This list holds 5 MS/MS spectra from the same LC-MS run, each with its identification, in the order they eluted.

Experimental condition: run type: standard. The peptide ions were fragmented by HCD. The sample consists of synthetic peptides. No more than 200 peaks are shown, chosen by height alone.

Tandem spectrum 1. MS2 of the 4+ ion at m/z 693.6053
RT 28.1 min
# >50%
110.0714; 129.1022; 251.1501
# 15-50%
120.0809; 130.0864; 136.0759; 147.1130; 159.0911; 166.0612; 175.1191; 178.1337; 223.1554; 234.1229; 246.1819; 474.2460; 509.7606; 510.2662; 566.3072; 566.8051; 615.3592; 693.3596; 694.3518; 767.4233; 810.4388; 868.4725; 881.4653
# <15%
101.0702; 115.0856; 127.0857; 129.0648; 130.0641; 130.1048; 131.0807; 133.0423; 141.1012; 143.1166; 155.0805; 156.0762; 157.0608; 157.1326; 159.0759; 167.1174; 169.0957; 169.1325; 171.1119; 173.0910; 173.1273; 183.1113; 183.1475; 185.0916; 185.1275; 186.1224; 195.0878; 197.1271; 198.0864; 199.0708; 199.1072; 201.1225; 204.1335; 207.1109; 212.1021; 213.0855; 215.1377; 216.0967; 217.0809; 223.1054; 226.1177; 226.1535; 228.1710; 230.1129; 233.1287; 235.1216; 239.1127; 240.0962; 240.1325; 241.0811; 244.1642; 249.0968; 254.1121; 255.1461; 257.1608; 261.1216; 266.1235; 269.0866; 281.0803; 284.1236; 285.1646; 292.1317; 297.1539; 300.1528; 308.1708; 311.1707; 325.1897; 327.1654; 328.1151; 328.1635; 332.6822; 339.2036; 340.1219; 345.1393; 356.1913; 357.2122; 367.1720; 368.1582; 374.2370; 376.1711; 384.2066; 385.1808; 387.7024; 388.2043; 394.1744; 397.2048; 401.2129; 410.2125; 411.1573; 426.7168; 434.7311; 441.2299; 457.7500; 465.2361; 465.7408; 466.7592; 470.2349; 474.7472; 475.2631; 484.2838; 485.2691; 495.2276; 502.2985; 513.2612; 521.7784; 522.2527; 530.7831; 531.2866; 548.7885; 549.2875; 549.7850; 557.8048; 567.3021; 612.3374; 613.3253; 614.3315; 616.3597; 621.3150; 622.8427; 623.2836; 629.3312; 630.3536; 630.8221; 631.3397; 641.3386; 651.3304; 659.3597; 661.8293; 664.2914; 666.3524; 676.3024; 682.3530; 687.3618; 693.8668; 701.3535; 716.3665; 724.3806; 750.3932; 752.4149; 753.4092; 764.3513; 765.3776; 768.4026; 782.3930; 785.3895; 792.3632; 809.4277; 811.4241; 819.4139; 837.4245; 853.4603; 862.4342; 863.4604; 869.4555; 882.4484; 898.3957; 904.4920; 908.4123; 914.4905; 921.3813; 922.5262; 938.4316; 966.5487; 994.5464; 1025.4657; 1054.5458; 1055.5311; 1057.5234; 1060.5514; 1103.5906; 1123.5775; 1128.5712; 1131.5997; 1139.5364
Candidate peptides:
#1 LHGARPQATQALESQEWTHQQQVK (0.99)
Share of listed intensity explained: 36%
Bond coverage: 15 of 23
Precursor neutral mass: 2770.392 Da
Residues the ladder does not order: L1-H2, A4-T9, S14-E16
Labelled peaks: 110.0714 is immonium H, 129.1022 is y1-18, 251.1501 is b2, 566.3072 is b11^2, 147.1130 is y1, 159.0911 is immonium W, 223.1554 is a2, 130.0864 is y1-17, 566.8051 is b11^2 M+1, 868.4725 is y7, 767.4233 is y6, 246.1819 is y2, 530.7831 is b10^2, 531.2866 is b10^2 M+1, 567.3021 is b11^2 M+2, 266.1235 is int. HGA, 613.3253 is y5-17, 764.3513 is y12^2, 367.1720 is int. THQ, 345.1393 is int. ESQ, 630.3536 is y5, 521.7784 is b10-18^2, 384.2066 is y6^2, 485.2691 is y4-17, 1131.5997 is b11, 1054.5458 is y8, 357.2122 is y3-17, 374.2370 is y3, 101.0702 is immonium Q, 285.1646 is int. GAR, 502.2985 is y4, 228.1710 is y2-18, 687.3618 is b13^2, 466.7592 is b9^2, 297.1539 is int. PQA, 130.1048 is y1-18 M+1, 495.2276 is int. THQQ, 434.7311 is y7^2, 622.8427 is b12^2, 308.1708 is b3, 750.3932 is y6-17, 614.3315 is y5-17 M+1, 914.4905 is b9-18, 356.1913 is int. QQV, 385.1808 is int. QQQ, 1060.5514 is b10, 457.7500 is b9-18^2, 484.2838 is y4-18

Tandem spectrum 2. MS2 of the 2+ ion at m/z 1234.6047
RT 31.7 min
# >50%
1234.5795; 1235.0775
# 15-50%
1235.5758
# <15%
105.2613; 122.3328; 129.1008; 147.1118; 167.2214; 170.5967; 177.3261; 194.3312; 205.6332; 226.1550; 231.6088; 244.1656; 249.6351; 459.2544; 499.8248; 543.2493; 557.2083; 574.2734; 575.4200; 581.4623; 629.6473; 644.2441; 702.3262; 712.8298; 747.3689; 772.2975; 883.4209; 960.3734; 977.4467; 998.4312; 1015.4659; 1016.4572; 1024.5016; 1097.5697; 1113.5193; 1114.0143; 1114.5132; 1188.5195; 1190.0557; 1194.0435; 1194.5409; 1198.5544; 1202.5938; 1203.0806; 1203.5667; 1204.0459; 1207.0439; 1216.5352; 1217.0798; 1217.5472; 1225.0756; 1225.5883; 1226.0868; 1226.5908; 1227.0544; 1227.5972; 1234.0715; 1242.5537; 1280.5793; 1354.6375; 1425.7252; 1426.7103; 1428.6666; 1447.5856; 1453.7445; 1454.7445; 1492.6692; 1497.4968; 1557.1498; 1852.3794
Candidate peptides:
#1 RAAENGNGLTLEGAVPSEQDSQPK (0.90)
Share of listed intensity explained: 16%
Bond coverage: 8 of 23
Precursor neutral mass: 2467.195 Da
Residues the ladder does not order: R1-L9, T10-L11, E12-V15, P16-E18, S21-Q22
Labelled peaks: 1226.0868 is prec-17^2, 1453.7445 is b15, 1015.4659 is y9, 1226.5908 is prec-17^2 M+1, 1225.5883 is prec-18^2, 1454.7445 is b15 M+1, 244.1656 is y2, 459.2544 is y4, 883.4209 is b9, 226.1550 is y2-18, 574.2734 is y5, 702.3262 is y6, 998.4312 is y9-17, 1097.5697 is b11, 147.1118 is y1, 129.1008 is y1-18

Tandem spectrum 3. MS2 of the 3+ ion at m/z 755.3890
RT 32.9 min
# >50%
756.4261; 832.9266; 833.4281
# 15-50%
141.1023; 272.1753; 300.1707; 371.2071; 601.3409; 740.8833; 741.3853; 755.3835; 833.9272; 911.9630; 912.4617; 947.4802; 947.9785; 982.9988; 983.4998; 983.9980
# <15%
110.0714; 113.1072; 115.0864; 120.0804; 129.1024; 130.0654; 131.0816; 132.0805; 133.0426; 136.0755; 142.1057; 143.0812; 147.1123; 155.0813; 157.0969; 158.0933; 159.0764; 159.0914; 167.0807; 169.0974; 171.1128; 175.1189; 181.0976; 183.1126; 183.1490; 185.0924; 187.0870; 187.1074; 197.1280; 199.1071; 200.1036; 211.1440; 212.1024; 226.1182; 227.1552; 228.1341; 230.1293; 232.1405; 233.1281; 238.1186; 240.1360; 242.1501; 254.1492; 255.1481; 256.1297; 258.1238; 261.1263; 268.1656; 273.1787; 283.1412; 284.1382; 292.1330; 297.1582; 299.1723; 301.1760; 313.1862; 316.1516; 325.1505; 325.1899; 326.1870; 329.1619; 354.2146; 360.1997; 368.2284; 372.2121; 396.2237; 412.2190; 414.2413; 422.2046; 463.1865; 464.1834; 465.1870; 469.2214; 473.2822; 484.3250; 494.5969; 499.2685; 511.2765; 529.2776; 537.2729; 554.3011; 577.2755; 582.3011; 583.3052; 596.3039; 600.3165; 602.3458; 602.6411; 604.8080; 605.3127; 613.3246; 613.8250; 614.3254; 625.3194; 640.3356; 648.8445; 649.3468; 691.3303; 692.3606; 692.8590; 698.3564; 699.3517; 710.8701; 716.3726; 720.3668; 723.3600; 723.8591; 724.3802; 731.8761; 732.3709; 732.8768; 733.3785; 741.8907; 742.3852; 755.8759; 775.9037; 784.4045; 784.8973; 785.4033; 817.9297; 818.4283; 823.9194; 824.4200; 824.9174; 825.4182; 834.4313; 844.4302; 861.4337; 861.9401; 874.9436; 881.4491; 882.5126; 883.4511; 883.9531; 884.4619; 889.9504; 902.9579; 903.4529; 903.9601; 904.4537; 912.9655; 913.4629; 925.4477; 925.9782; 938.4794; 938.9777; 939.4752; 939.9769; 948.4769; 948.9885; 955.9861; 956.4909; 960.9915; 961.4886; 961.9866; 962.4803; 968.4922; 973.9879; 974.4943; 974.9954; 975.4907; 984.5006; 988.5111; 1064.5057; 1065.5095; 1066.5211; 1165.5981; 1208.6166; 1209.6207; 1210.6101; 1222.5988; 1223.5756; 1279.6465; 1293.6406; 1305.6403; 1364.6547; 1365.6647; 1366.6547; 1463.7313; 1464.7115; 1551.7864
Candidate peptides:
#1 LWAAGTPSPSAPGARQDGALGAGR (0.99)
Share of listed intensity explained: 76%
Bond coverage: 16 of 23
Precursor neutral mass: 2263.145 Da
Residues the ladder does not order: L1-W2, P7-S8, P12-R15, G18-A19, G21-A22
Labelled peaks: 832.9266 is y18^2, 833.4281 is y18^2 M+1, 983.4998 is y22^2 M+1, 982.9988 is y22^2, 833.9272 is y18^2 M+2, 601.3409 is y7, 911.9630 is y20^2, 300.1707 is b2, 912.4617 is y20^2 M+1, 141.1023 is int. AP-28, 947.9785 is y21^2 M+1, 947.4802 is y21^2, 272.1753 is a2, 983.9980 is y22^2 M+2, 740.8833 is y16^2, 741.3853 is y16^2 M+1, 371.2071 is b3, 912.9655 is y20^2 M+2, 948.4769 is y21^2 M+2, 602.3458 is y7 M+1, 159.0914 is immonium W, 824.4200 is y18-17^2, 1208.6166 is y13-17, 834.4313 is y18^2 M+3, 175.1189 is y1, 974.4943 is y22-18^2 M+1, 613.3246 is y13^2, 784.4045 is b8, 883.4511 is y19^2, 903.4529 is y20-18^2 M+1, 902.9579 is y20-18^2, 973.9879 is y22-18^2, 984.5006 is y22^2 M+3, 883.9531 is y19^2 M+1, 1209.6207 is y13-17 M+1, 824.9174 is y18-17^2 M+1, 613.8250 is y13^2 M+1, 741.8907 is y16^2 M+2, 823.9194 is y18-18^2, 938.9777 is y21-18^2 M+1, 185.0924 is int. PS, 732.3709 is y16-17^2, 600.3165 is b6, 974.9954 is y22-18^2 M+2, 913.4629 is y20^2 M+3, 884.4619 is y19^2 M+2, 258.1238 is int. WA, 938.4794 is y21-18^2, 256.1297 is int. GTP, 238.1186 is int. GTP-18, 301.1760 is b2 M+1, 692.3606 is y15^2, 903.9601 is y20-18^2 M+2, 605.3127 is y13-17^2 M+1, 115.0864 is int. AA-28, 157.0969 is int. PS-28, 975.4907 is y22-18^2 M+3, 604.8080 is y13-17^2, 649.3468 is y14^2 M+1, 614.3254 is y13^2 M+2, 1463.7313 is y16-17, 273.1787 is a2 M+1, 372.2121 is b3 M+1, 582.3011 is b6-18, 648.8445 is y14^2, 167.0807 is int. PS-18, 785.4033 is b8 M+1, 825.4182 is y18-17^2 M+2, 226.1182 is int. APG, 844.4302 is y9, 329.1619 is int. WAA, 200.1036 is int. AAG, 360.1997 is y4, 939.9769 is y21-18^2 M+3, 171.1128 is int. LG, 732.8768 is y16-17^2 M+1, 155.0813 is int. PG, 230.1293 is int. WA-28, 733.3785 is y16-17^2 M+2, 583.3052 is b6-18 M+1, 143.0812 is int. AA, 242.1501 is int. GAL, 640.3356 is y14-17^2, 698.3564 is y8-18, 716.3726 is y8, 142.1057 is int. AP-28 M+1, 181.0976 is int. TP-18, 232.1405 is y2, 692.8590 is y15^2 M+1, 874.9436 is y19-17^2, 939.4752 is y21-18^2 M+2, 169.0974 is int. AP, 881.4491 is b9, 1279.6465 is y14-17, 710.8701 is b15^2, 199.1071 is int. TP, 731.8761 is y16-18^2, 159.0764 is int. GT, 473.2822 is y5, 131.0816 is int. GT-28, 904.4537 is y20-18^2 M+3, 968.4922 is b10, 297.1582 is int. APGA, 499.2685 is b5, 313.1862 is int. ALGA, 158.0933 is y1-17, 299.1723 is int. GALG

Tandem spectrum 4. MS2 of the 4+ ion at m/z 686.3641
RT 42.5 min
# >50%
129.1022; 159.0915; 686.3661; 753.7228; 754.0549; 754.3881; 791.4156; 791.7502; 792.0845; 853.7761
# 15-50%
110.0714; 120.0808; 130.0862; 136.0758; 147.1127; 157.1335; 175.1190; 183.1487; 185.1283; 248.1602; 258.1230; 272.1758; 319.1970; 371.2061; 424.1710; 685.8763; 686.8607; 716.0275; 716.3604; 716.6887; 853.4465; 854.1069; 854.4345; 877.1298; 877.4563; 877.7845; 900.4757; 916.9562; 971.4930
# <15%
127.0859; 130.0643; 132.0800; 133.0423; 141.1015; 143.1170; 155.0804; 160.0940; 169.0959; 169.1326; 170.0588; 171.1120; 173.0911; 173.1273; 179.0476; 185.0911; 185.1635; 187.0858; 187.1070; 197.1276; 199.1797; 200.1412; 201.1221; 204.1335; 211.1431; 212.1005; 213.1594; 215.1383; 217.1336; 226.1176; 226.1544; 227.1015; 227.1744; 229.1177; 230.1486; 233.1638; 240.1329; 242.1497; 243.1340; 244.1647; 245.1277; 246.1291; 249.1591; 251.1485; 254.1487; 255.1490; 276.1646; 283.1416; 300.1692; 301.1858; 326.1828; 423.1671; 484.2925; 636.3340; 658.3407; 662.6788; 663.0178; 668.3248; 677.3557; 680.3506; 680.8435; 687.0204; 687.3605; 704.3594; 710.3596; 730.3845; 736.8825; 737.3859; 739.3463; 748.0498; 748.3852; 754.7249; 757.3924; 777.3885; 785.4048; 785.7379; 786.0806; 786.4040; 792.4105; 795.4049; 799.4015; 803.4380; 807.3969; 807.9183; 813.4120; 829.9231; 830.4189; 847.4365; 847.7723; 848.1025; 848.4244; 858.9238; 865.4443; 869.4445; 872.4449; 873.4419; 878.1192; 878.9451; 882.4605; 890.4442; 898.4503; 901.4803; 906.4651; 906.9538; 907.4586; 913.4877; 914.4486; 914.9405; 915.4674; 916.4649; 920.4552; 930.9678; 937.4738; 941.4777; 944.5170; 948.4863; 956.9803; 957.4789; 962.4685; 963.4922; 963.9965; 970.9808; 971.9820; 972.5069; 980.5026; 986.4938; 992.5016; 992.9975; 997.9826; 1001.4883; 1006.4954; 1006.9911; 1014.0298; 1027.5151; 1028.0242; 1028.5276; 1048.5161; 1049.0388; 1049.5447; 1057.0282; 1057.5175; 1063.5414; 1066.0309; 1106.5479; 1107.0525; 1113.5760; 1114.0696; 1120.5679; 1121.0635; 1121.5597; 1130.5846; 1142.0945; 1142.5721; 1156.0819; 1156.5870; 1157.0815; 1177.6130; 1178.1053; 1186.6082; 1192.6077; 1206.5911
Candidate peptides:
#1 IAWLLC(cam)LREQSTSQRPPATSQATK (0.90)
Share of listed intensity explained: 54%
Bond coverage: 13 of 23
Precursor neutral mass: 2741.427 Da
Residues the ladder does not order: L7-R8, E9-Q10, S11-T12, S13-R15, P16-Q21
Labelled peaks: 159.0915 is immonium W, 754.0549 is y20^3 M+1, 753.7228 is y20^3, 686.3661 is prec^4, 791.7502 is y21^3 M+1, 129.1022 is y1-18, 853.7761 is y22^3 M+1, 791.4156 is y21^3, 792.0845 is y21^3 M+2, 754.3881 is y20^3 M+2, 854.1069 is y22^3 M+2, 853.4465 is y22^3, 147.1127 is y1, 157.1335 is a2, 716.0275 is y19^3, 877.4563 is y23^3 M+1, 248.1602 is y2, 716.3604 is y19^3 M+1, 185.1283 is b2, 371.2061 is b3, 272.1758 is int. WL-28, 877.7845 is y23^3 M+2, 877.1298 is y23^3, 130.0862 is y1-17, 900.4757 is y9, 854.4345 is y22^3 M+3, 258.1230 is int. AW, 716.6887 is y19^3 M+2, 319.1970 is y3, 754.7249 is y20^3 M+3, 169.0959 is int. PA, 785.4048 is y8-18, 199.1797 is int. LL-28, 160.0940 is immonium W M+1, 636.3340 is y12^2, 141.1015 is int. PA-28, 901.4803 is y9 M+1, 301.1858 is y3-18, 155.0804 is int. AT-18, 300.1692 is int. WL, 227.1744 is int. LL, 878.1192 is y23^3 M+3, 230.1486 is y2-18, 1178.1053 is y21-18^2 M+1, 677.3557 is b11-17^2, 730.3845 is y14^2, 1186.6082 is y21^2, 1177.6130 is y21-18^2, 663.0178 is y18^3 M+1, 882.4605 is y9-18, 173.0911 is int. AT, 858.9238 is y16^2, 133.0423 is immonium C(cam), 662.6788 is y18^3, 786.4040 is y8-18 M+1, 484.2925 is b4

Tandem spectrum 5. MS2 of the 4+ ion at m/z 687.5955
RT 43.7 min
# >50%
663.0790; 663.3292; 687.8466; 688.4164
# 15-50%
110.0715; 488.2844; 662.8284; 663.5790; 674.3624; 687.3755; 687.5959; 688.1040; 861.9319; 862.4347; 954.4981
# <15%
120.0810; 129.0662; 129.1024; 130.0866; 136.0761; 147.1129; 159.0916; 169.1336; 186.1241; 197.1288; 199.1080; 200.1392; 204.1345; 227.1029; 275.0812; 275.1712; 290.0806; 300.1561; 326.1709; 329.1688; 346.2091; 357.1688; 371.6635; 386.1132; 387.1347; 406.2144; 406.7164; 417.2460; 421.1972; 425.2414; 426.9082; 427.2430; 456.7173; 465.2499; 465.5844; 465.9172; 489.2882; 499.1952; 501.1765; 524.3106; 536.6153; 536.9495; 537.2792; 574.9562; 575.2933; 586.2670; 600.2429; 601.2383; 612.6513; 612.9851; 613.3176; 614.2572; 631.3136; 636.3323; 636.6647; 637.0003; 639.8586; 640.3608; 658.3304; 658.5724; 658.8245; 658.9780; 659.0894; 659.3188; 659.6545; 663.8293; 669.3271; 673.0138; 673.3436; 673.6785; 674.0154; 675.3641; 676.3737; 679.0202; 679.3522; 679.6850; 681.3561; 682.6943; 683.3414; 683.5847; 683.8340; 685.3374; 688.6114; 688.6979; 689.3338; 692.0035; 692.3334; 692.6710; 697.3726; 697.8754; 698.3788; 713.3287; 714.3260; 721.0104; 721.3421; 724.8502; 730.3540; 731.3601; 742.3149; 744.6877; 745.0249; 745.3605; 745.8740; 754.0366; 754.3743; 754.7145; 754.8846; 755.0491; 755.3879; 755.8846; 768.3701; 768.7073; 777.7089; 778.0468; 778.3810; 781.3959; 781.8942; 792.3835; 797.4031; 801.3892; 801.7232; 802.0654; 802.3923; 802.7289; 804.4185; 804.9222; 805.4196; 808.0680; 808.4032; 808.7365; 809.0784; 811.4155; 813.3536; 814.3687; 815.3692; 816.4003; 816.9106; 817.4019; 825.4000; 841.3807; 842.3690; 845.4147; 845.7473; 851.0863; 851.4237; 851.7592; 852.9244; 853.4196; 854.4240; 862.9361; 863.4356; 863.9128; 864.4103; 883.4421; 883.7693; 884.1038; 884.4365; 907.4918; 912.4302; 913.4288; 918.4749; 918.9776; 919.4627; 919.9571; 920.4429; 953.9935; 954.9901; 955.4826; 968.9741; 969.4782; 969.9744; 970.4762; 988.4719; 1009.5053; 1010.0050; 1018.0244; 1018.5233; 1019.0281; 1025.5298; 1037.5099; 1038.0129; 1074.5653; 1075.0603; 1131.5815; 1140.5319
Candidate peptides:
#1 VPEC(cam)NLQALDVDDRTPLHWAAAAGK (0.99)
Share of listed intensity explained: 70%
Bond coverage: 22 of 24
Precursor neutral mass: 2746.353 Da
Residues the ladder does not order: R14-T15, P16-L17
Labelled peaks: 663.0790 is y24^4 M+1, 663.3292 is y24^4 M+2, 687.8466 is prec^4 M+1, 662.8284 is y24^4, 663.5790 is y24^4 M+3, 674.3624 is y7, 687.5959 is prec^4, 861.9319 is y16^2, 110.0715 is immonium H, 862.4347 is y16^2 M+1, 488.2844 is y6, 954.4981 is y18^2 M+1, 953.9935 is y18^2, 918.9776 is y17^2 M+1, 918.4749 is y17^2, 406.2144 is y8^2, 862.9361 is y16^2 M+2, 129.1024 is y1-18, 675.3641 is y7 M+1, 804.4185 is y15^2, 417.2460 is y5, 912.4302 is b8, 536.6153 is y15^3, 754.8846 is y14^2, 227.1029 is int. PE, 169.1336 is a2, 755.3879 is y14^2 M+1, 465.2499 is y13^3, 697.3726 is y13^2, 804.9222 is y15^2 M+1, 968.9741 is b17^2, 969.4782 is b17^2 M+1, 204.1345 is y2, 159.0916 is immonium W, 883.7693 is y24^3 M+1, 600.2429 is b5, 536.9495 is y15^3 M+1, 713.3287 is b6, 612.6513 is y17^3, 808.4032 is y22^3 M+1, 147.1129 is y1, 199.1080 is int. TP, 679.3522 is y19^3 M+1, 614.2572 is int. PEC(cam)NL, 465.5844 is y13^3 M+1, 636.3323 is y18^3, 197.1288 is b2, 636.6647 is y18^3 M+1, 275.1712 is y3, 697.8754 is y13^2 M+1, 612.9851 is y17^3 M+1, 1018.5233 is y19^2 M+1, 808.7365 is y22^3 M+2, 1018.0244 is y19^2, 501.1765 is int. PEC(cam)N, 841.3807 is b7, 883.4421 is y24^3, 969.9744 is b17^2 M+2, 346.2091 is y4, 808.0680 is y22^3, 811.4155 is y8, 692.3334 is b18^3 M+1, 683.3414 is prec-17^4, 692.0035 is b18^3, 489.2882 is y6 M+1, 387.1347 is int. PEC(cam), 406.7164 is y8^2 M+1, 863.4356 is y16^2 M+3, 913.4288 is b8 M+1, 1009.5053 is y19-17^2, 805.4196 is y15^2 M+2, 801.7232 is b21^3 M+1, 851.4237 is y23^3 M+1, 742.3149 is int. PEC(cam)NLQ, 130.0866 is y1-17, 884.4365 is a8, 801.3892 is b21^3, 326.1709 is b3, 537.2792 is y15^3 M+2, 755.8846 is y14^2 M+2, 884.1038 is y24^3 M+2, 1019.0281 is y19^2 M+2, 852.9244 is y16-18^2, 275.0812 is int. C(cam)N, 426.9082 is y12^3, 1140.5319 is b10, 863.9128 is b15^2, 574.9562 is y16^3, 778.0468 is b20^3 M+1, 692.6710 is b18^3 M+2, 427.2430 is y12^3 M+1, 698.3788 is y13^2 M+2, 1010.0050 is y19-17^2 M+1, 186.1241 is y2-18, 640.3608 is y12^2 M+1, 637.0003 is y18^3 M+2, 745.8740 is y14-18^2, 329.1688 is y7-17^2, 575.2933 is y16^3 M+1, 639.8586 is y12^2, 613.3176 is y17^3 M+2, 778.3810 is b20^3 M+2, 1038.0129 is b18^2 M+1, 129.0662 is int. AG, 679.0202 is y19^3, 714.3260 is b6 M+1, 755.0491 is b19^3 M+3, 754.7145 is b19^3 M+2, 853.4196 is y16-18^2 M+1, 754.0366 is b19^3, 851.0863 is y23^3, 1074.5653 is y20^2, 864.4103 is b15^2 M+1, 754.3743 is b19^3 M+1, 1037.5099 is b18^2, 676.3737 is y7 M+2, 851.7592 is y23^3 M+2, 1075.0603 is y20^2 M+1, 290.0806 is int. EC(cam), 809.0784 is y22^3 M+3, 300.1561 is int. ALD, 1131.5815 is y21^2, 685.3374 is a6, 679.6850 is y19^3 M+2, 970.4762 is b17^2 M+3, 777.7089 is b20^3, 465.9172 is y13^3 M+2